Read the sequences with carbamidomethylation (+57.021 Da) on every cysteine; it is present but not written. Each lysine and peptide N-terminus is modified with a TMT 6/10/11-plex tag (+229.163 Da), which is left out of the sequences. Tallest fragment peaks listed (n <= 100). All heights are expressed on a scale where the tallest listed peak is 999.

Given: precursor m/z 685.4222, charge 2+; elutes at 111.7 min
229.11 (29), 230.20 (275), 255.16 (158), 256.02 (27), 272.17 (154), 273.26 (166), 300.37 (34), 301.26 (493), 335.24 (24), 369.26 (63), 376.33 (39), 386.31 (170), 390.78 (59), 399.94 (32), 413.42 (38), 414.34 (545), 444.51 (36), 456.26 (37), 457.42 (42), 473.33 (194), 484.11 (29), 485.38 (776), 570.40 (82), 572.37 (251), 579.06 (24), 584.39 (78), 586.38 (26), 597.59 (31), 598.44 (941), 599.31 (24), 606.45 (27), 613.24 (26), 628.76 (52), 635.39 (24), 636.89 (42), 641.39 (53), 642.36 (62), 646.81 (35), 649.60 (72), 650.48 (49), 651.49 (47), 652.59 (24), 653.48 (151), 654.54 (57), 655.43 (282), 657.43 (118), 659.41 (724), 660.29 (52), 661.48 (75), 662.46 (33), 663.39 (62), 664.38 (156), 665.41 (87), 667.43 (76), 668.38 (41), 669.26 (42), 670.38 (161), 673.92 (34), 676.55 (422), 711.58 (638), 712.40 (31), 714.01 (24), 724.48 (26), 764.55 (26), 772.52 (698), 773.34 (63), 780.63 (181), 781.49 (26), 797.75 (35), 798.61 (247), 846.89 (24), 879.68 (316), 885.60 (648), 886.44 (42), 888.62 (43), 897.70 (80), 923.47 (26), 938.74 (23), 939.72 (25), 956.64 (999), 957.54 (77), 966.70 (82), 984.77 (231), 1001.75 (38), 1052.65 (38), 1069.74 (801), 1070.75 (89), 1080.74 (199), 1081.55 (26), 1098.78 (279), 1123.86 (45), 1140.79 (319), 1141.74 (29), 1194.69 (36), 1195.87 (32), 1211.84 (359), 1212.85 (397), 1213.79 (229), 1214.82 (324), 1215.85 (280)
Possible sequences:
  ALALISVSNPR (prob. 99%)
Modifications: only the fixed ones
Calculated monoisotopic mass: 1368.8292 Da
Share of listed intensity explained: 70%
Cleavages seen: 9 of 10
From protein: 26S proteasome non-ATPase regulatory subunit 2 (PSMD2, Q13200)
Taxon: Homo sapiens
Peptide ends: one end was not made by the enzyme
Marked peaks: 255.16 [y2-NH3] | 272.17 [y2] | 273.26 [a1] | 301.26 [b1] | 369.26 [y3-NH3] | 386.31 [y3] | 414.34 [b2] | 456.26 [y4-NH3] | 457.42 [a3] | 473.33 [y4] | 485.38 [b3] | 570.40 [a4] | 572.37 [y5] | 598.44 [b4] | 599.31 [b4 13C] | 641.39 [y6-H2O] | 642.36 [y6-NH3] | 659.41 [y6] | 660.29 [y6 13C] | 676.55 [prec-H2O++] | 711.58 [b5] | 712.40 [b5 13C] | 772.52 [y7] | 773.34 [y7 13C] | 780.63 [b6-H2O] | 781.49 [b6-H2O 13C] | 798.61 [b6] | 879.68 [b7-H2O] | 885.60 [y8] | 886.44 [y8 13C] | 897.70 [b7] | 956.64 [y9] | 957.54 [y9 13C] | 966.70 [b8-H2O] | 984.77 [b8] | 1052.65 [y10-NH3] | 1069.74 [y10] | 1070.75 [y10 13C] | 1080.74 [b9-H2O] | 1081.55 [b9-H2O 13C] | 1098.78 [b9]

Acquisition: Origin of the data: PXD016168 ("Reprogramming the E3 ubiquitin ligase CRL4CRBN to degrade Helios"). Source species: Homo sapiens. Experimental condition: run type: fraction series; strain: Jurkat; material: cells; health: T-cell acute lymphoblastic leukemia cell line; time: 4 hours; tmt channels: vehicle (DMSO) x3, ALV1 1 µM, ALV2 1 µM; fraction: 18. The proteins underwent trypsin digestion. Acquisition: CID on Orbitrap Fusion Lumos. Fragment m/z values are accurate only to about 0.5.